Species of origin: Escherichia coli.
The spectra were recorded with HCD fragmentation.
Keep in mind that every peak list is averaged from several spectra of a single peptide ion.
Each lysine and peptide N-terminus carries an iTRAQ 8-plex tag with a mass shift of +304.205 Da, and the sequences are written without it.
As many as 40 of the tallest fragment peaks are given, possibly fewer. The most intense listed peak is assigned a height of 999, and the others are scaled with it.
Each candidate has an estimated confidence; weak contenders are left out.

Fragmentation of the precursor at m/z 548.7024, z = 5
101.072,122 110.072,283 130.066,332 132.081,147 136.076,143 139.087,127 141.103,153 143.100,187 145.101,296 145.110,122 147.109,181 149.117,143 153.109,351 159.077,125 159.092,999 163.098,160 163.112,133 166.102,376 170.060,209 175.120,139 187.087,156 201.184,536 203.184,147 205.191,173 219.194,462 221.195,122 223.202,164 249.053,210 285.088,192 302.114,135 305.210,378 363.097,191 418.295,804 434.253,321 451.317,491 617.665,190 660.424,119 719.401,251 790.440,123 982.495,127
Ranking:
* LWDAVTGQHDKDDQAK, probability 90%
PTMs: only the fixed ones; From protein: Potassium binding protein Kbp (kbp, P0ADE6); Location: 14-29
Matched peaks:
101.072,122(imm Q) 110.072,283(imm H) 130.066,332(unknown) 132.081,147(unknown) 136.076,143(unknown) 139.087,127(unknown) 141.103,153(unknown) 143.100,187(unknown) 145.101,296(unknown) 145.110,122(unknown) 147.109,181(unknown) 149.117,143(unknown) 153.109,351(unknown) 159.077,125(unknown) 159.092,999(imm W) 163.098,160(unknown) 163.112,133(unknown) 166.102,376(unknown) 170.060,209(unknown) 175.120,139(unknown) 187.087,156(unknown) 201.184,536(unknown) 203.184,147(unknown) 205.191,173(unknown) 219.194,462(unknown) 221.195,122(unknown) 223.202,164(unknown) 249.053,210(unknown) 285.088,192(unknown) 302.114,135(unknown) 305.210,378(intact tag) 363.097,191(unknown) 418.295,804(b1) 434.253,321(unknown) 451.317,491(y1) 617.665,190(y11(3+)) 660.424,119(unknown) 719.401,251(b3) 790.440,123(b4) 982.495,127(unknown)